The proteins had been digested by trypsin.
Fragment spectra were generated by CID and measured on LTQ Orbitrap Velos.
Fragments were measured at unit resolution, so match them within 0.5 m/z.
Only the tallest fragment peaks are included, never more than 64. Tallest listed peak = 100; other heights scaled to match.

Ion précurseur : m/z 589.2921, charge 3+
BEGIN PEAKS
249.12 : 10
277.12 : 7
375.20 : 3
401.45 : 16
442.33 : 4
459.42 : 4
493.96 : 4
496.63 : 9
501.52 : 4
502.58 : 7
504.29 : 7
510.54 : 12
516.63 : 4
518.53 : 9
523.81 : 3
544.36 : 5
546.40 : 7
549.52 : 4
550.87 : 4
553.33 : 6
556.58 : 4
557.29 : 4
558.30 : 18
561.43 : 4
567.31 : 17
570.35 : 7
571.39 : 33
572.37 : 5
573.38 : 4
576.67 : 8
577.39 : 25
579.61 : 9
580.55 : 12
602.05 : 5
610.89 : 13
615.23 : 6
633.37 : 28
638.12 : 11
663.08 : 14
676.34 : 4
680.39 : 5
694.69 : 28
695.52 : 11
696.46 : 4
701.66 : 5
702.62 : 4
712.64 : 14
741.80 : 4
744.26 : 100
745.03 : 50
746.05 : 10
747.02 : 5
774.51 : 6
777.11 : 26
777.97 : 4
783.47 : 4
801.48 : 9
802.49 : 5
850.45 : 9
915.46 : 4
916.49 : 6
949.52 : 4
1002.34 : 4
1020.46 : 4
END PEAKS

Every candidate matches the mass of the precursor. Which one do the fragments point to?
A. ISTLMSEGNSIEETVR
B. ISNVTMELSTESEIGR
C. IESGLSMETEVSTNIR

Best fit: A

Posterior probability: 0.99
Fragment assignments: y3 at 375.20, b8-H2O²⁺ at 401.45, y4 at 504.29, b5 at 546.40, b11-H2O²⁺ or y10-H2O²⁺ at 558.30, y10²⁺ or b11²⁺ at 567.31, y11²⁺ at 610.89, y5 or b6 at 633.37, y12²⁺ at 676.34, b7-H2O at 744.26, y14²⁺ at 783.47, b8-H2O at 801.48, b8-H2O iso1 at 802.49, b9-H2O at 915.46, b10 at 1020.46